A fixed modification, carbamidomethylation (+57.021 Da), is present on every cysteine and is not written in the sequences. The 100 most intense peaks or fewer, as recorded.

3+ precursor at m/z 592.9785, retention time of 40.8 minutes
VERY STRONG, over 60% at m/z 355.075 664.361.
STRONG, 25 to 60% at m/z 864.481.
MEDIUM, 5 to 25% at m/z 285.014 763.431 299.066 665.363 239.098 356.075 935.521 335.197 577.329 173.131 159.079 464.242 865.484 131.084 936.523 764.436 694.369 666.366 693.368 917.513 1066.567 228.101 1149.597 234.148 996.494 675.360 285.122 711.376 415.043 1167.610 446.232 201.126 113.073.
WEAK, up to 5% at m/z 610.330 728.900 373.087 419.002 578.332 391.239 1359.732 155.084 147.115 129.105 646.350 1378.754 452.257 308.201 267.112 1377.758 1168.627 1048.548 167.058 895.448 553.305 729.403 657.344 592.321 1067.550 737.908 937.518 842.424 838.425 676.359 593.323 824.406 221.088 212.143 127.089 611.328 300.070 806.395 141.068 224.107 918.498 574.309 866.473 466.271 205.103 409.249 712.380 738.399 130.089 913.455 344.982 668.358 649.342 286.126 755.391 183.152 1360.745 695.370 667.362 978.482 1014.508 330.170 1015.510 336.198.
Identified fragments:
* 147.115 = y1 +K
* 234.148 = y2 +S
* 335.197 = y3 +T
* 464.242 = y4 +E
* 577.329 = y5 +L
* 664.361 = y6 +S
* 763.431 = y7 +V
* 864.481 = y8 +T
* 935.521 = y9 +A
* 1066.567 = y10 +M
* 1167.610 = y11 +T
* 1377.758 = y13 +PL
* 737.908 = y14^2+ +P
* 159.079 = b2 +GT
* 610.330 = b7
* 711.376 = b8 +T
* 842.424 = b9 +M
* 913.455 = b10 +A
* 1014.508 = b11 +T
* 129.105 = y1-H2O
* 130.089 = y1-NH3
* 446.232 = y4-H2O
* 646.350 = y6-H2O
* 917.513 = y9-H2O
* 918.498 = y9-NH3
* 1048.548 = y10-H2O
* 1149.597 = y11-H2O
* 1359.732 = y13-H2O
* 728.900 = y14-H2O^2+
* 141.068 = b2-H2O
* 228.101 = b3-H2O
* 285.122 = b4-H2O
* 693.368 = b8-H2O
* 824.406 = b9-H2O
* 895.448 = b10-H2O
* 996.494 = b11-H2O
* 131.084 = a2
* 127.089 = int GP-CO
* 155.084 = int GP
* 173.131 = int TV-CO
* 201.126 = int TV
* 308.201 = int PPL
* 330.170 = int SLE
* 409.249 = int PPLT
* 611.328 = int PPLTMA
* 286.126 = b4-H2O isotope
* 336.198 = y3 isotope
* 578.332 = y5 isotope
* 665.363 = y6 isotope
* 666.366 = y6 2nd isotope
* 712.380 = b8 isotope
* 729.403 = y14-H2O^2+ isotope
* 764.436 = y7 isotope
* 865.484 = y8 isotope
* 936.523 = y9 isotope
* 937.518 = y9 2nd isotope
* 1015.510 = b11 isotope
* 1360.745 = y13-H2O isotope
* 1378.754 = y13 isotope
Best hit: GTSGPPLTMATVSLETSK (very high, 99%)
Error: +9.1 ppm | Explained intensity: 59% | Observed mass: 1775.914 Da | Order not shown by the fragments: G1-T2, S3-G4, P6-L7

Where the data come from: Organism: Homo sapiens. The proteins underwent trypsin digestion. The experiment used HCD for fragmentation.